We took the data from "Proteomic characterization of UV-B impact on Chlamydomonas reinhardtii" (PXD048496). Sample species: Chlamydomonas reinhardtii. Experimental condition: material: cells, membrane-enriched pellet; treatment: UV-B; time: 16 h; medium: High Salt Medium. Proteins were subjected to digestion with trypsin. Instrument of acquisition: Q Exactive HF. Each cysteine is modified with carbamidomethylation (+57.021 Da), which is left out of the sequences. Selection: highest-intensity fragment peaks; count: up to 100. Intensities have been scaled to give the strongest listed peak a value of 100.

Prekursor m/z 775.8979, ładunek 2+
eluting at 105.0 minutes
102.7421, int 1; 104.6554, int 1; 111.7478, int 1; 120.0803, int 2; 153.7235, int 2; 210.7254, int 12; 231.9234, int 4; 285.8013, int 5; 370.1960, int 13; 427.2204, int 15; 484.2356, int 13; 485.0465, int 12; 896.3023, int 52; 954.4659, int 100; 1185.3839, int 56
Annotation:
imm(F): 120.0803
b3: 370.1960
b4: 427.2204
b5: 484.2356
y8: 954.4659
Likeliest peptide: [Formyl]-DLLGGIPGFYESVR
Match probability: 40%
Other possibilities: none